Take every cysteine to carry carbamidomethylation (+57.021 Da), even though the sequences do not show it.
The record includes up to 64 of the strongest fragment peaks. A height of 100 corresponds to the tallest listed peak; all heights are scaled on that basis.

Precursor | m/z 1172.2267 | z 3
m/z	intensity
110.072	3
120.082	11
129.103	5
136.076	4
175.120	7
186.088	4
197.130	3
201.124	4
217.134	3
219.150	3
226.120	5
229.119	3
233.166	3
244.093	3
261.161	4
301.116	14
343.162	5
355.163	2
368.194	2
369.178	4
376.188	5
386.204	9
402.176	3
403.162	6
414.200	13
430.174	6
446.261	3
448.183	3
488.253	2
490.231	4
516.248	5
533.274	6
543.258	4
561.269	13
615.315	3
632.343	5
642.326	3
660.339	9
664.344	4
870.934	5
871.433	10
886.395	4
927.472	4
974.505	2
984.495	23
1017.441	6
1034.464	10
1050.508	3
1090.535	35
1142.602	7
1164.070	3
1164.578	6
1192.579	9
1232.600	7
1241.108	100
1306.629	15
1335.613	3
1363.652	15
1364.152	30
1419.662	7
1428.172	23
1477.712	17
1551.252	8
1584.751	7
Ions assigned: 175.120 y1 | 664.344 y6 | 1584.751 y15 | 870.934 y16²⁺ | 927.472 y17²⁺ | 984.495 y18²⁺ | 1090.535 y20²⁺ | 1164.070 y21²⁺ | 1192.579 y22²⁺ | 1241.108 y23²⁺ | 1306.629 y24²⁺ | 1363.652 y25²⁺ | 1428.172 y26²⁺ | 1477.712 y27²⁺ | 1551.252 y28²⁺ | 186.088 b3 | 301.116 b4 | 414.200 b5 | 561.269 b6 | 660.339 b7 | 1034.464 b10 | 1335.613 b13 | 1232.600 y23-NH3²⁺ | 1419.662 y26-NH3²⁺ | 543.258 b6-H2O | 642.326 b7-H2O | 886.395 b9-NH3 | 1017.441 b10-NH3 | 386.204 a5 | 533.274 a6 | 632.343 a7 | 201.124 int(DL-CO) | 229.119 int(DL) | 233.166 int(LF-CO) | 244.093 int(EN) | 261.161 int(LF) | 343.162 int(VEN) | 376.188 int(DLF) | 490.231 int(FVEN) | 120.082 immonium F | 136.076 immonium Y | 871.433 y16²⁺+i | 1164.578 y21²⁺+i | 1364.152 y25²⁺+i
Sequence: GGADLFVENMPGFPDNIRPSSSGGYWVGMSTIR [firm, 99%]
Error: +3.9 ppm; Share of listed intensity explained: 87%; Source protein: Adipocyte plasma membrane-associated protein (APMAP, Q9HDC9); Position in protein: 292-324; Measured neutral mass: 3513.658 Da

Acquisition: Species sampled: Homo sapiens. Digestion enzyme: trypsin. Fragmentation mode: HCD.